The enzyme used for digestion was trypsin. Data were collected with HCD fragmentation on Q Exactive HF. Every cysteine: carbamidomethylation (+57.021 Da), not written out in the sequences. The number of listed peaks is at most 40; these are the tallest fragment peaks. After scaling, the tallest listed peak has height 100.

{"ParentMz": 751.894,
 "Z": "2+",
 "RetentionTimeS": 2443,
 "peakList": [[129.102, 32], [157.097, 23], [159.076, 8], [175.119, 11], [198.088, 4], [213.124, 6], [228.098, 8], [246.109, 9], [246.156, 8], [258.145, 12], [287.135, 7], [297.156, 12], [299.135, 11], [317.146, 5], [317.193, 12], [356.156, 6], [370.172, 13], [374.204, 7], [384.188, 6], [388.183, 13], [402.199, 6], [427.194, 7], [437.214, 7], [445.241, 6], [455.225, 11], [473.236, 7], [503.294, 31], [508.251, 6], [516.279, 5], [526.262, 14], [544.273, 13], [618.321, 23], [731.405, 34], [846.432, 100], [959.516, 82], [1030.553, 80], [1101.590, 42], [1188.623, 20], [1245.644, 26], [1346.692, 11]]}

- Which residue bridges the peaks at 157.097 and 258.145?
  Observed 101.048, residue mass 101.048, matched to threonine (T).

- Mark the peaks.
  129.102 a2; 157.097 b2; 159.076 internal TG; 175.119 y1; 228.098 internal TGS-H2O; 246.109 internal TGS; 246.156 y2; 258.145 b3; 287.135 internal GSAA; 297.156 b4-H2O; 317.146 internal TGSA; 317.193 y3; 374.204 a5; 384.188 b5-H2O; 402.199 b5; 445.241 a6; 455.225 b6-H2O; 473.236 b6; 503.294 y5; 516.279 a7; 526.262 b7-H2O; 544.273 b7; 618.321 y6; 731.405 y7; 846.432 y8; 959.516 y9; 1030.553 y10; 1101.590 y11; 1188.623 y12; 1245.644 y13; 1346.692 y14

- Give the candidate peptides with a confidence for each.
  GVTGSAAIDLDSVAAR (0.99)

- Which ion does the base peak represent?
  It is y8 at m/z 846.432: the last 8 residues (DLDSVAAR), charge 1+.

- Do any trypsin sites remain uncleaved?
  Missed sites: 0.